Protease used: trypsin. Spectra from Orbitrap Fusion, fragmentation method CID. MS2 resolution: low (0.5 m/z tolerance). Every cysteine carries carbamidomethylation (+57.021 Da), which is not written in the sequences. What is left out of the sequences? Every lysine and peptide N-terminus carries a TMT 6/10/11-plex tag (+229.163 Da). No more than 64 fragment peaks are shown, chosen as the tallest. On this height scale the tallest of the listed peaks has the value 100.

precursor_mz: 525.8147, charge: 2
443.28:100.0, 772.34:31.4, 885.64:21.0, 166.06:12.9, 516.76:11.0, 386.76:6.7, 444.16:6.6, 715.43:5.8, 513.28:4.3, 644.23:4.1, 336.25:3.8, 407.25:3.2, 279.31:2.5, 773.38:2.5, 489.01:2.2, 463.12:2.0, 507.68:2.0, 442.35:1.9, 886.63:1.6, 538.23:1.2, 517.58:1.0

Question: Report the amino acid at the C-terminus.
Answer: Phenylalanine, i.e. F.

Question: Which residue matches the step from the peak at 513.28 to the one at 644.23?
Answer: That is a gap of 130.95, so it matches methionine (M) (residue mass 131.04).

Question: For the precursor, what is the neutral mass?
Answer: It is 1049.615 Da, since (m/z − 1.00728) × 2 gives that value.

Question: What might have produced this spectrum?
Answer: GLLMAGLF [very strong]

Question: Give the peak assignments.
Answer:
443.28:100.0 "?", 772.34:31.4 "b6", 885.64:21.0 "b7", 166.06:12.9 "y1", 516.76:11.0 "precursor-H2O²⁺", 386.76:6.7 "?", 444.16:6.6 "?", 715.43:5.8 "b5", 513.28:4.3 "b3", 644.23:4.1 "b4", 336.25:3.8 "y3", 407.25:3.2 "y4", 279.31:2.5 "y2", 773.38:2.5 "b6 13C", 489.01:2.2 "?", 463.12:2.0 "?", 507.68:2.0 "?", 442.35:1.9 "?", 886.63:1.6 "b7 13C", 538.23:1.2 "?", 517.58:1.0 "?"

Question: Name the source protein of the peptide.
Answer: Uncharacterized protein (PAPYR_5575, A0ABQ8UHA3), residues 314 to 321.

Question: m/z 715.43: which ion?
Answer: Identity of m/z 715.43: b5 - the first 5 residues (GLLMA), charge 1+.

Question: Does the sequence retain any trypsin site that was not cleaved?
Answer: No missed cleavages.

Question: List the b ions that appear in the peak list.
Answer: b3, b4, b5, b6 and b7.